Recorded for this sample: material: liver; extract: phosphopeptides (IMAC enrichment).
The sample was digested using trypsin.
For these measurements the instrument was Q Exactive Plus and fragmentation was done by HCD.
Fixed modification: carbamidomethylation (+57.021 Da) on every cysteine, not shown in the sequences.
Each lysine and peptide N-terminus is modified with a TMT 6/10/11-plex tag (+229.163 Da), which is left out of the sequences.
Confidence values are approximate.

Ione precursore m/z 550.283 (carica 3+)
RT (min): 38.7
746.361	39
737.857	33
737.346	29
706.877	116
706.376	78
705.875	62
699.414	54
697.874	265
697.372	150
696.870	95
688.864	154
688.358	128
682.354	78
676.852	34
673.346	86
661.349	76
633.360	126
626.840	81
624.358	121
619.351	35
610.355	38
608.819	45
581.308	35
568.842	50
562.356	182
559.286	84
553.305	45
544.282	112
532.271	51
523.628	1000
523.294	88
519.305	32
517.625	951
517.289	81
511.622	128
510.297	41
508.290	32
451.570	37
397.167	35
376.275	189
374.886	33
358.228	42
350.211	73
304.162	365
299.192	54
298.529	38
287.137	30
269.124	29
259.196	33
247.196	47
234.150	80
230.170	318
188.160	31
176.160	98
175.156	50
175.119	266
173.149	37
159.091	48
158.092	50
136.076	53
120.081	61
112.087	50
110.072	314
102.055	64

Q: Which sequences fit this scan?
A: S[Phospho]FSKEVEER, almost certain, 99%

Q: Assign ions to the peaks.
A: 175.119 [y1]; 304.162 [y2]; 532.271 [y4]; 553.305 [y7++]; 626.840 [y8++]; 397.167 [b1]; 559.286 [b5++]; 608.819 [b6++]; 673.346 [b7++]; 737.857 [b8++]; 158.092 [y1-NH3]; 287.137 [y2-NH3]; 510.297 [b5-H3PO4++]; 624.358 [b7-H3PO4++]; 688.864 [b8-H3PO4++]; 517.625 [p-H3PO4+++]; 544.282 [p-H2O+++]; 102.055 [Imm-E]; 112.087 [Imm-R-NH3]; 120.081 [Imm-F]; 230.170 [intact tag]